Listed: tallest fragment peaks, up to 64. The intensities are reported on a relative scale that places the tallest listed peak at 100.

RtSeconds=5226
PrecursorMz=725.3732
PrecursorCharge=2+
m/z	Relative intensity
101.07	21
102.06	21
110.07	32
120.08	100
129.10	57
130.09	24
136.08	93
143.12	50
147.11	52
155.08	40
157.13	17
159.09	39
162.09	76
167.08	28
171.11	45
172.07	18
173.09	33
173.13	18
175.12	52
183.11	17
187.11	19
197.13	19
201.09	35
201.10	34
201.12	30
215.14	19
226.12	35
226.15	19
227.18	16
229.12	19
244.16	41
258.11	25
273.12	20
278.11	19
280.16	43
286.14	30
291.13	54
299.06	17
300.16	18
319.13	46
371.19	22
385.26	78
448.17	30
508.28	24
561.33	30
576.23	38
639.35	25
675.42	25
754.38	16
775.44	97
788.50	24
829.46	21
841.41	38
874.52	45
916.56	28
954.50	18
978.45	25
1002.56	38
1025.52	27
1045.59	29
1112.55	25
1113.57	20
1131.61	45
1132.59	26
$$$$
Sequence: [+42.0106]-FEEQVYNIPIR - good, 85%
Mods: acetylation on the N-terminus
Monoisotopic mass: 1448.7300 Da
Share of listed intensity explained: 38%
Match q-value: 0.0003
Protein: Cadherin-17 (Cdh17, Q9R100)
Protein's organism: Mus musculus
Matched peaks: y1 = 175.12, y3 = 385.26, y6 = 775.44, y7 = 874.52, y8 = 1002.56, y9 = 1131.61, b2 = 319.13, b3 = 448.17, b4 = 576.23, a1 = 162.09, a2 = 291.13, Imm-Q = 101.07, Imm-E = 102.06, Imm-F = 120.08, Imm-Y = 136.08

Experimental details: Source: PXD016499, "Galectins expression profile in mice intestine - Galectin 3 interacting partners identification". Sample: Mus musculus. Sample details: strain: C57BL/6; material: jejunum enterocytes. Digestion of the proteins employed trypsin. The fragments were produced by HCD.